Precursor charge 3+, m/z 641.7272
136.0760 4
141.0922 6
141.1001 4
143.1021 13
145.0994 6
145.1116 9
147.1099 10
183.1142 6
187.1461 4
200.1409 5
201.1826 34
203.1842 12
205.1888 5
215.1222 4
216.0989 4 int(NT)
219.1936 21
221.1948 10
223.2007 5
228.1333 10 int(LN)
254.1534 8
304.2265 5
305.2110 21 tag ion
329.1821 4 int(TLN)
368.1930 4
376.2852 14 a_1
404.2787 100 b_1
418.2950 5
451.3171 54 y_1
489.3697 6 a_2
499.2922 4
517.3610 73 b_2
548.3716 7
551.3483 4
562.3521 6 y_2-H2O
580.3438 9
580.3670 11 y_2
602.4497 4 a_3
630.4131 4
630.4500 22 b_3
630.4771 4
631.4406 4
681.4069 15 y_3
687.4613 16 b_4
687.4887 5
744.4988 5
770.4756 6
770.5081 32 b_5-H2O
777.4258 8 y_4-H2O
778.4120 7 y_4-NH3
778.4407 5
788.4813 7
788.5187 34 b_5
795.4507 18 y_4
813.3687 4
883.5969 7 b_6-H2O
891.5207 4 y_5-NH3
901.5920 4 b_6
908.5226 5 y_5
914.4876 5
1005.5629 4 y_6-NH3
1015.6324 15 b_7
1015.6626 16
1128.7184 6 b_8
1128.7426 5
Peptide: (+304.21)-VILGTLNLNTEK(+304.21)
Estimated confidence: very strong, 99%
Mods: an iTRAQ 8-plex tag on the N-terminus and an iTRAQ 8-plex tag on K12
Elemental formula: C72[13C]14H151N21[15N]2O25
Matched intensity: 65%
Bond coverage: 11 of 11
Measured neutral mass: 1922.160 Da
Order not fixed by the main ion series: none

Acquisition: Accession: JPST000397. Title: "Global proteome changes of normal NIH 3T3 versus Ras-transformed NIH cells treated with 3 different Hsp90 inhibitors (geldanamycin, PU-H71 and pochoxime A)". The sample comes from Mus musculus. Cell pellets after 24 h inhibitor or DMSO treatment; tryptic digestion, iTRAQ 8-plex labelling, peptide fractionation, LC-MS/MS on TripleTOF 5600, quantification with ProteinPilot. Sample details: material: cultured fibroblast cells; time: 24 h treatment; medium: DMEM with 10% fetal bovine serum; mixed in run: normal NIH-3T3 and Ras-transformed NIH-3T3 cells treated with vehicle (DMSO), geldanamycin, PU-H71 or pochoxime A. The peptides result from digestion with trypsin. The instrument in this experiment was TripleTOF 5600.